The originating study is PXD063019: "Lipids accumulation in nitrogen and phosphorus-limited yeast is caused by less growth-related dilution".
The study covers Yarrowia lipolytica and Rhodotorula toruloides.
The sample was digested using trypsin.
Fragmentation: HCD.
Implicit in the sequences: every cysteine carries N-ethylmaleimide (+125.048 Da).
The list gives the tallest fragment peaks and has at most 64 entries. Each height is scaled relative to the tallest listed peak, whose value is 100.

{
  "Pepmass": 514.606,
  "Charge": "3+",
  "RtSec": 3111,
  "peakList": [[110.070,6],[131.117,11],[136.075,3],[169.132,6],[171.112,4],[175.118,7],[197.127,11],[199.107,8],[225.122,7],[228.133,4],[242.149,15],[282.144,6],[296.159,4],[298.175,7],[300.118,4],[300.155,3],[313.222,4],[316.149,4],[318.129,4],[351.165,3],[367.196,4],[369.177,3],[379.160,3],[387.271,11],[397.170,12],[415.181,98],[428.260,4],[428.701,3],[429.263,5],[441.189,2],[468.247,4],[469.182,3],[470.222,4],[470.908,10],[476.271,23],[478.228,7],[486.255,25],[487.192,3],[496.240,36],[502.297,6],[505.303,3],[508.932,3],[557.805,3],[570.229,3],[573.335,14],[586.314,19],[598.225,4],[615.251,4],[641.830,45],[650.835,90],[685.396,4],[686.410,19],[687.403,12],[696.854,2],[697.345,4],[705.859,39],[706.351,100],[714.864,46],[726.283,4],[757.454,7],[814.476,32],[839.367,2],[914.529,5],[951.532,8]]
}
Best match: IQEGYHGAIADLVR (prob. 0.99)
PTMs: none
Elemental formula: C68H108N20O21
Calculated monoisotopic mass: 1540.7998 Da
Explained intensity: 58%
Cleavages seen: 12 of 13
Observed mass: 1540.796 Da
Residues whose order the peaks leave open: L12-V13
Fragment annotation: 706.351 = y13-NH3²⁺, 650.835 = y12²⁺, 714.864 = y13²⁺, 641.830 = y12-H2O²⁺, 705.859 = y13-H2O²⁺, 814.476 = y8, 476.271 = y9²⁺, 586.314 = y11²⁺, 242.149 = b2, 573.335 = y5, 387.271 = y3, 951.532 = y9, 175.118 = y1, 225.122 = b2-NH3, 757.454 = y7, 502.297 = y4, 110.070 = imm(H), 487.192 = int(EGYH), 300.155 = int(IAD), 428.701 = b8²⁺, 557.805 = y10²⁺, 136.075 = imm(Y), 508.932 = p-NH3³⁺, 839.367 = b8-NH3